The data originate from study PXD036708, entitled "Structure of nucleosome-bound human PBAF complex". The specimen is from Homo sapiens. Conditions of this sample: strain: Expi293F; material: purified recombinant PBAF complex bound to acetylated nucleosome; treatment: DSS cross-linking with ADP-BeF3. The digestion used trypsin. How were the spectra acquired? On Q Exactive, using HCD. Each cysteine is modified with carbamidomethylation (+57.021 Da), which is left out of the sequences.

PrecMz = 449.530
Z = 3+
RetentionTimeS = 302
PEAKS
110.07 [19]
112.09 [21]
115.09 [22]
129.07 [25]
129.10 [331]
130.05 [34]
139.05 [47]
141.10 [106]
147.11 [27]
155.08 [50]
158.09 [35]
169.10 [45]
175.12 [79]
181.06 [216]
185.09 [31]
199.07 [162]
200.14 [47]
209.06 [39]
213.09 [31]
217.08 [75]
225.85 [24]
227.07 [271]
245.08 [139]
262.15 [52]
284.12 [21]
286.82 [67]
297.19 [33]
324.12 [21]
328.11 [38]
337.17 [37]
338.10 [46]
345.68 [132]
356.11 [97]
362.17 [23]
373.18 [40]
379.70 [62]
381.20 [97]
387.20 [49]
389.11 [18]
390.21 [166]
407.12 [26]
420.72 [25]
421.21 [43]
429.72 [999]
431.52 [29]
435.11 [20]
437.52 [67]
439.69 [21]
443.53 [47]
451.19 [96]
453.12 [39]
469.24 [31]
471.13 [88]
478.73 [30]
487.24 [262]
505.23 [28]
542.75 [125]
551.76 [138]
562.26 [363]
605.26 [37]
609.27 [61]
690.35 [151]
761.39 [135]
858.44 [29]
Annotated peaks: {"175.12": "y1", "262.15": "y2", "390.21": "y3", "505.23": "y4", "562.26": "y5", "690.35": "y6", "345.68": "y6^2", "761.39": "y7", "381.20": "y7^2", "858.44": "y8", "429.72": "y8^2", "487.24": "y9^2", "551.76": "y10^2", "609.27": "y11^2", "245.08": "b2", "158.09": "y1-NH3", "373.18": "y3-NH3", "337.17": "y6-NH3^2", "420.72": "y8-H2O^2", "421.21": "y8-NH3^2", "478.73": "y9-NH3^2", "542.75": "y10-H2O^2", "227.07": "b2-H2O", "356.11": "b3-H2O", "471.13": "b4-H2O", "217.08": "a2", "443.53": "prec-H2O^3", "141.10": "int PA-CO", "169.10": "int PA", "185.09": "int DP-CO", "200.14": "int AK", "213.09": "int DP", "284.12": "int DPA", "297.19": "int PAK", "469.24": "int PAKGD", "112.09": "imm. R-NH3"}
Peptide matches: {"EDEDPAKGDQSR": 0.99}
PTMs: none | Calculated monoisotopic mass: 1345.5746 Da | Backbone bonds with an ion: 11 of 11 | Protein: SWI/SNF complex subunit SMARCC1 (SMARCC1, Q92922)